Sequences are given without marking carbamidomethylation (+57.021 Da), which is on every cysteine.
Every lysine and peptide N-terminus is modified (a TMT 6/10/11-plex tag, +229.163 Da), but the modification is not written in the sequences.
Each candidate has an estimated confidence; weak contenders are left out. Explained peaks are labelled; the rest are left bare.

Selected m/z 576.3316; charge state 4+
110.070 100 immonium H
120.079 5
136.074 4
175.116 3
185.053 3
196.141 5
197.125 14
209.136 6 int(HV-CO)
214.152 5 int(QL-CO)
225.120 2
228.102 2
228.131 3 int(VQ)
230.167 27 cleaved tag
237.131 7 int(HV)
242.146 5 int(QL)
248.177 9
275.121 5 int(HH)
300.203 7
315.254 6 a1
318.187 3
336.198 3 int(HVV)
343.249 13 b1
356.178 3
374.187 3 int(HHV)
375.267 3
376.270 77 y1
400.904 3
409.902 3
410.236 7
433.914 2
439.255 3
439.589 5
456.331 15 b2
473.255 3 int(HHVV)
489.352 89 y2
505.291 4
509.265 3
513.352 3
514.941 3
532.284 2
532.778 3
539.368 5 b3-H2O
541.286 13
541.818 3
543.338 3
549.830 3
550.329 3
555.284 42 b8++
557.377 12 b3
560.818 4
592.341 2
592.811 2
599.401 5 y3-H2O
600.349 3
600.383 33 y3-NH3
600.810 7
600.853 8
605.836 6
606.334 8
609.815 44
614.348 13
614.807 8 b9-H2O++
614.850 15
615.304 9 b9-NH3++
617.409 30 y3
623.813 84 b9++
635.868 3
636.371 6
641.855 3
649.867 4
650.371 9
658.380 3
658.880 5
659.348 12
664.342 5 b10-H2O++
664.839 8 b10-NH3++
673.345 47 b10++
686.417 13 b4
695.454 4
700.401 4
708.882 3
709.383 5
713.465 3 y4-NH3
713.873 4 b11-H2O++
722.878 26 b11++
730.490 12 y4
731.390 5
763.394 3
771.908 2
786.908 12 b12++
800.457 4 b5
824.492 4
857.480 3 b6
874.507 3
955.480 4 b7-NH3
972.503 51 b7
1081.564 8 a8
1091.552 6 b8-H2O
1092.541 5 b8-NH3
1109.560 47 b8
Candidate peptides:
  IITENGDHHVVQLQLK 0.99
Modified residues: only the fixed ones | Chemical formula: C97[13C]8H174N26[15N]2O29 | Monoisotopic mass: 2301.3211 Da | Mass error: -10.3 ppm | Protein: Plexin-A4 (Plxna4, Q80UG2) | Position in protein: 622-637 | Species: Mus musculus | Observed mass: 2301.297 Da

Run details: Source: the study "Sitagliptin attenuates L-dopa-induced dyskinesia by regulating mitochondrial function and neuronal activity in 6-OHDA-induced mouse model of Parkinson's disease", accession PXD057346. Taxonomy: Mus musculus. Sample conditions: run type: fraction series; material: striatum; mixed conditions: vehicle + L-dopa and sitagliptin + L-dopa; fraction: fraction 09. The digest was prepared with trypsin. Peptides were fragmented with HCD and the spectra were recorded on Orbitrap Exploris 240.